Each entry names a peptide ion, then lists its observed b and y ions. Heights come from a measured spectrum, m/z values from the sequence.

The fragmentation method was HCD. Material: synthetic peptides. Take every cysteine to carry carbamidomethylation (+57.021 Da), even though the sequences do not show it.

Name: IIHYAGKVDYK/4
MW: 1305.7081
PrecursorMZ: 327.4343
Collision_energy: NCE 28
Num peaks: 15
147.11 42 y1+
310.18 100 y2+
326.69 3 y5++
355.20 8 y6++
360.85 52 y9+++
364.23 7 b3+
390.72 17 y7++
398.55 22 y10+++
425.20 24 y3+
472.25 19 y8++
524.27 25 y4+
540.78 48 y9++
709.39 19 y6+
780.43 19 y7+
943.49 11 y8+

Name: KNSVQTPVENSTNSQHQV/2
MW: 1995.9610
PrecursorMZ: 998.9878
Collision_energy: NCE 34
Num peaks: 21
243.15 33 b2+
246.14 21 y2+
330.18 18 b3+
383.20 100 y3+
429.25 24 b4+
511.26 7 y4+
557.30 34 b5+
598.29 26 y5+
658.35 65 b6+
670.32 7 y12++
712.34 18 y6+
813.38 23 y7+
854.47 26 b8+
876.42 20 b16++
900.42 33 y8+
940.45 22 b17++
983.52 15 b9+
1014.46 34 y9+
1143.50 25 y10+
1339.62 79 y12+
1440.67 18 y13+

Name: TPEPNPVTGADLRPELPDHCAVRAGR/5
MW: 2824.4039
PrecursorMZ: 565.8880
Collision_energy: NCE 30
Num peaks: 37
175.12 1 y1+
199.11 5 b2+
303.18 1 y3+
309.50 1 y8+++
315.20 1 y6++
328.15 5 b3+
380.19 4 y10+++
395.21 2 y7++
417.88 1 y11+++
425.20 1 b4+
463.74 31 y8++
493.25 1 y13+++
521.25 4 y9++
539.25 52 b5+
545.28 1 y14+++
569.78 9 y10++
582.98 21 y15+++
621.32 5 y16+++
626.32 3 y11++
636.30 5 b6+
645.00 4 y17+++
664.01 26 y18+++
697.69 100 y19+++
730.71 4 y20+++
735.37 2 b7+
739.37 6 y13++
763.06 9 y21+++
787.89 2 b15++
789.41 1 y7+
801.08 1 y22+++
833.43 1 y23+++
836.41 1 b8+
844.44 1 b16++
865.43 1 b24+++
873.96 1 y15++
1079.50 1 b11+
1362.69 1 y25++

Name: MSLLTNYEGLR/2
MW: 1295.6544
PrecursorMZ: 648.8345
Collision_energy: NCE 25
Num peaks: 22
175.12 4 y1+
219.08 15 b2+
288.20 1 y2+
332.16 32 b3+
345.22 8 y3+
426.71 2 y7++
445.25 10 b4+
474.27 9 y4+
483.26 4 y8++
539.80 10 y9++
546.30 3 b5+
583.31 4 y10++
637.33 14 y5+
660.34 1 b6+
751.37 32 y6+
823.40 1 b7+
852.42 100 y7+
952.44 1 b8+
965.51 48 y8+
1078.59 17 y9+
1122.55 1 b10+
1165.62 14 y10+

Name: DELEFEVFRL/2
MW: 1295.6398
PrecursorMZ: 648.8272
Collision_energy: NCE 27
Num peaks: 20
132.10 2 y1+
245.08 96 b2+
288.20 13 y2+
358.16 37 b3+
405.73 3 y6++
435.27 24 y3+
487.20 27 b4+
526.79 9 y8++
534.34 26 y4+
583.28 4 b9++
591.31 1 y9++
634.27 5 b5+
663.38 42 y5+
763.31 5 b6+
810.45 100 y6+
862.38 2 b7+
939.49 68 y7+
1009.45 1 b8+
1052.58 29 y8+
1165.55 1 b9+

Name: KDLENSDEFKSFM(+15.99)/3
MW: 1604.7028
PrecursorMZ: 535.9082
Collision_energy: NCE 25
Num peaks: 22
166.05 85 y1+
244.13 5 b2+
300.65 7 b5++
313.12 11 y2+
338.16 19 y5++
344.17 12 b6++
357.21 19 b3+
400.15 6 y3+
401.68 8 b7++
402.68 6 y6++
466.20 7 b8++
503.71 9 y8++
528.25 51 y4+
600.30 35 b5+
675.32 100 y5+
681.80 8 y11++
687.33 22 b6+
720.84 12 b12++
802.36 38 b7+
804.36 60 y6+
919.39 27 y7+
931.40 17 b8+

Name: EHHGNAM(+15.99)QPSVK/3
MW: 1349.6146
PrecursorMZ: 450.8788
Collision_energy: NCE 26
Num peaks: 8
147.11 48 y1+
246.18 10 y2+
323.64 13 b6++
397.16 39 b7++
430.27 100 y4+
558.32 17 y5+
646.27 13 b6+
793.30 13 b7+

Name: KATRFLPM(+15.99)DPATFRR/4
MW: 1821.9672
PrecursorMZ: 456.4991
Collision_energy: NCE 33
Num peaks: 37
153.10 1 b4+++
166.11 1 y2++
175.12 6 y1+
200.14 1 b2+
229.15 1 b4++
239.65 1 y3++
249.81 1 y6+++
272.17 1 b7+++
290.17 1 y4++
302.68 1 b5++
325.69 1 y5++
331.22 1 y2+
337.17 1 y8+++
359.22 1 b6++
359.52 1 b9+++
369.52 2 y9+++
374.22 100 y6++
407.21 1 y10+++
407.75 1 b7++
431.73 2 y7++
456.24 2 y11+++
478.29 1 y3+
481.27 1 b8++
505.25 1 y8++
508.27 1 y12+++
538.78 2 b9++
541.95 2 y13+++
553.77 4 y9++
565.63 11 y14+++
579.34 1 y4+
604.36 1 b5+
610.32 1 y10++
650.37 1 y5+
683.85 1 y11++
717.44 1 b6+
747.43 1 y6+
862.45 1 y7+

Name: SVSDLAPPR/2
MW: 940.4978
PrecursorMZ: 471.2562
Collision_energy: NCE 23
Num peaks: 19
175.12 2 y1+
187.11 46 b2+
272.17 2 y2+
274.14 8 b3+
277.18 3 y5++
334.69 1 y6++
369.22 75 y3+
378.21 9 y7++
389.17 11 b4+
427.74 1 y8++
440.26 58 y4+
502.25 10 b5+
553.35 18 y5+
573.29 10 b6+
668.37 14 y6+
670.34 1 b7+
755.40 100 y7+
767.39 1 b8+
854.47 1 y8+